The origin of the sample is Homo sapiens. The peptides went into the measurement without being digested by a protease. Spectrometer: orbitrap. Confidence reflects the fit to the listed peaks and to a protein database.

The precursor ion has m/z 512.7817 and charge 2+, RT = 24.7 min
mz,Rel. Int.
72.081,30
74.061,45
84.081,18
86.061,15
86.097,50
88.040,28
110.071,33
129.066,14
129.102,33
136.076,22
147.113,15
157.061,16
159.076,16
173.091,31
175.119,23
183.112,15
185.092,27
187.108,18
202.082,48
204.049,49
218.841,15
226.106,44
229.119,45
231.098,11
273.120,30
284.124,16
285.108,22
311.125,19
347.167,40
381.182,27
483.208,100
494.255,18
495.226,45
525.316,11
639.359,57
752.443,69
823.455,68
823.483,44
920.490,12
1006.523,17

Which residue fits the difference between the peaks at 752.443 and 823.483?
Taking the difference yields 71.040, in agreement with alanine (A), residue mass 71.037.

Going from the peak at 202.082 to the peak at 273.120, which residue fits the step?
Between the peaks lies a gap of 71.038, matching alanine (A), for which the residue mass is 71.037.

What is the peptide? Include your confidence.
NSALNIHQK
Estimated confidence: very high, 99%

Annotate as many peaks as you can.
{"752.443": "y6+", "639.359": "y5+", "86.097": "imm L/I", "202.082": "b2+", "823.483": "y7+", "110.071": "imm H", "129.102": "y1-H2O+", "273.120": "b3+", "84.081": "imm K-NH3", "147.113": "y1+", "525.316": "y4+"}